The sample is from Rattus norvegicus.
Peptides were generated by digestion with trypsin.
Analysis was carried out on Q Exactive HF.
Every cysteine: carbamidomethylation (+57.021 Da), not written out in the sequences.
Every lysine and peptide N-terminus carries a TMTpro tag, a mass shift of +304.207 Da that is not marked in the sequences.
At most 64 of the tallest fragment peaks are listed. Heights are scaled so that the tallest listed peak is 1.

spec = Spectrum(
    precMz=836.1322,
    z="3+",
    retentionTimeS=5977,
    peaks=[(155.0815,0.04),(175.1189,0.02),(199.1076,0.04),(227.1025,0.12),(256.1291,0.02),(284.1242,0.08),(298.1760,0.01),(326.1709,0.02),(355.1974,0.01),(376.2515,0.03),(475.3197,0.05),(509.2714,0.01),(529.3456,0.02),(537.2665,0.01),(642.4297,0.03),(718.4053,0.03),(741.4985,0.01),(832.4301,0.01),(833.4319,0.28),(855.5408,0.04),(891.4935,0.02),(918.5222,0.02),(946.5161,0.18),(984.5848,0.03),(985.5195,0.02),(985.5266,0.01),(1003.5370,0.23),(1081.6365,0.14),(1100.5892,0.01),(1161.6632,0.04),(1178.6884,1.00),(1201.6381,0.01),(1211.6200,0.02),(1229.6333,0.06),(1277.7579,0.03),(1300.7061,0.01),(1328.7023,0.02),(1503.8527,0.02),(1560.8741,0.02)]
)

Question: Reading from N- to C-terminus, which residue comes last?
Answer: Residue: arginine (R).

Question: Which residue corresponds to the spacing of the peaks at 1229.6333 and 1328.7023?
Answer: The step is 99.0690; valine (V) has residue mass 99.0684 and matches it.

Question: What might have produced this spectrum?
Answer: AVDQDLGPEVPPENVLGALLR
Assignment confidence: very high

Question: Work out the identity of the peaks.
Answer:
| m/z | ion |
|---|---|
| 175.12 | y1 |
| 529.35 | y5 |
| 642.43 | y6 |
| 741.50 | y7 |
| 855.54 | y8 |
| 984.58 | y9 |
| 1081.64 | y10 |
| 1178.69 | y11 |
| 1277.76 | y12 |
| 1503.85 | y14 |
| 1560.87 | y15 |
| 376.25 | b1 |
| 475.32 | b2 |
| 718.41 | b4 |
| 833.43 | b5 |
| 946.52 | b6 |
| 1003.54 | b7 |
| 1100.59 | b8 |
| 1229.63 | b9 |
| 1328.70 | b10 |
| 1161.66 | y11-NH3 |
| 985.53 | b7-H2O |
| 1211.62 | b9-H2O |
| 918.52 | a6 |
| 1201.64 | a9 |
| 1300.71 | a10 |
| 155.08 | int. GP |
| 199.11 | int. PE-CO |
| 227.10 | int. PE |
| 284.12 | int. GPE |
| 326.17 | int. PEV |
| 537.27 | int. PPENV |

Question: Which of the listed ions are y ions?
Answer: y1, y5, y6, y7, y8, y9, y10, y11, y12, y14 and y15.